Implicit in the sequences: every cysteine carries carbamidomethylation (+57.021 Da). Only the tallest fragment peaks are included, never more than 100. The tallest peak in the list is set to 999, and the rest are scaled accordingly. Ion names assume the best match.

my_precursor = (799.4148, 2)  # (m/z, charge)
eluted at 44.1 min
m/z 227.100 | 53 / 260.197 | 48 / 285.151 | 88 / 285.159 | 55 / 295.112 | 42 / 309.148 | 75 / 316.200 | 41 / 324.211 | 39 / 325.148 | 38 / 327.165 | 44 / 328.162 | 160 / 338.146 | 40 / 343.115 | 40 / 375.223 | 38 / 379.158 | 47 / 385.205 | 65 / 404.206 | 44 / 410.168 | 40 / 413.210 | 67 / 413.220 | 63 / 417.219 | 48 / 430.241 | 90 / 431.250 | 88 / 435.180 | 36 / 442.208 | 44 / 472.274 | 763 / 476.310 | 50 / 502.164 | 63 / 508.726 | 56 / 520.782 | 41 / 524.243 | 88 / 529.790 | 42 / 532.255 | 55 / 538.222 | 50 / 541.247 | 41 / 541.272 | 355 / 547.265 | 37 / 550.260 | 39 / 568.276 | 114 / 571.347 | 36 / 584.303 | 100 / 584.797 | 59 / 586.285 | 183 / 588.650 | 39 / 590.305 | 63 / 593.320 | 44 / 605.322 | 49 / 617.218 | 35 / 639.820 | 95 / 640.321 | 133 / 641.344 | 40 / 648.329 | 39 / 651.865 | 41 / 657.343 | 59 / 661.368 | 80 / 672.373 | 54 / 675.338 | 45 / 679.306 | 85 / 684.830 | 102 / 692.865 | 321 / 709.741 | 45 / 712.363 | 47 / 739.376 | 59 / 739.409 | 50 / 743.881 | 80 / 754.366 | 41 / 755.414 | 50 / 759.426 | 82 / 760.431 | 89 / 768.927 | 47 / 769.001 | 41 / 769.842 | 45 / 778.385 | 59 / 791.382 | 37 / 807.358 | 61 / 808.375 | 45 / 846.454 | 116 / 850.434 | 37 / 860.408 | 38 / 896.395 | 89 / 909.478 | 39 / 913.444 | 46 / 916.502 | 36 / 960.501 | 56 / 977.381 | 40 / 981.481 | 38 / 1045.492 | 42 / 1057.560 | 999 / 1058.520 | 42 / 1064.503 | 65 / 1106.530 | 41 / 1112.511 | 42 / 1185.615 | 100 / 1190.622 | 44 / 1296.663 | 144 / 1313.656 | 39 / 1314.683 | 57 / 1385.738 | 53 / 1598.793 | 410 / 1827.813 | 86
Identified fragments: 285.16 b3 | 328.16 internal AQQ | 375.22 y3 | 413.21 b4 | 472.27 y4 | 524.24 b5-NH3 | 541.27 b5 | 571.35 y5 | 584.30 y11-H2O++ | 584.80 y11-NH3++ | 586.29 internal PNSSTV | 593.32 y11++ | 648.33 y12-H2O++ | 657.34 y12++ | 692.87 y13++ | 759.43 y7 | 846.45 y8 | 960.50 y9 | 1057.56 y10 | 1185.62 y11 | 1296.66 y12-NH3 | 1313.66 y12
Sequence: NVAQQPNSSTVPEVK
How sure: high
Modifications: none; Molecular formula: C67H112N20O25; Mass error: +2.7 ppm; Backbone bonds with an ion: 10 of 14; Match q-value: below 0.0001; Protein match: Mitochondrial FAD-linked sulfhydryl oxidase erv1 (erv1, O14144); Residues: 34-48; Species: Schizosaccharomyces pombe; Precursor neutral mass: 1596.815 Da; Stretches of unproven order: N1-V2, S9-T10, E13-K15

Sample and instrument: The sample was prepared from Schizosaccharomyces pombe 927. The study identifies translational activators (Cbp7, Cbp8) and partners controlling Cytb and Cox1 synthesis in fission yeast mitochondria. cMyc-tagged Cbp7, Mrh5 and Ppr4 were immunoprecipitated from mitochondrial extracts, with an untagged wild type as control, and co-purifying proteins were identified by LC-MS/MS. Experimental condition: material: mitochondria; extract: anti-cMyc immunoprecipitate. Proteolytic enzyme: trypsin. Acquired on timsTOF Pro.